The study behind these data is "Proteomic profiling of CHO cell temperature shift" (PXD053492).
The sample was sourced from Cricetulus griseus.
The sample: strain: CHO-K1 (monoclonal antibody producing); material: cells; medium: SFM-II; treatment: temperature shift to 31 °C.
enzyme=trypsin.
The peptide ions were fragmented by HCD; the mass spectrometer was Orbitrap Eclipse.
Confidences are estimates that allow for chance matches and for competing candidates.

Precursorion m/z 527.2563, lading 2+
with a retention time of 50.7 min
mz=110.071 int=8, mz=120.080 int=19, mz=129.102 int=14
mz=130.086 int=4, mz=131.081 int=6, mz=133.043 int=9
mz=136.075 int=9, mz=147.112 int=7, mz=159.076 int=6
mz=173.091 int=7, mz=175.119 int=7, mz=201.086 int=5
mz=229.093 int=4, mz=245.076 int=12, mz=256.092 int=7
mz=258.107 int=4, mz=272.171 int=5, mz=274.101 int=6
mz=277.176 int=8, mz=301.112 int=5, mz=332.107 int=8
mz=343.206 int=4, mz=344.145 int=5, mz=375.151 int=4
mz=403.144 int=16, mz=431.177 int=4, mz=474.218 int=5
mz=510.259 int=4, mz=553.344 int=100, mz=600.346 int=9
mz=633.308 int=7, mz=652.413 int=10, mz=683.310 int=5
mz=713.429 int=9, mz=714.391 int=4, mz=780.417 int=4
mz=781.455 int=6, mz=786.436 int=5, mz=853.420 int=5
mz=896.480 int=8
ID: AEGLATGFC[+57.0215]K (90%)
PTMs: carbamidomethylation on C9; Error: +1.9 ppm; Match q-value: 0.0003; Observed mass: 1052.498 Da; Order not fixed by the main ion series: A1-E2, A5-C9
Labelled peaks:
120.080 → immonium F
129.102 → y_1-H2O
133.043 → immonium C(cam)
173.091 → a_2
147.112 → y_1
683.310 → y_6
201.086 → b_2
853.420 → y_8
130.086 → y_1-NH3
258.107 → b_3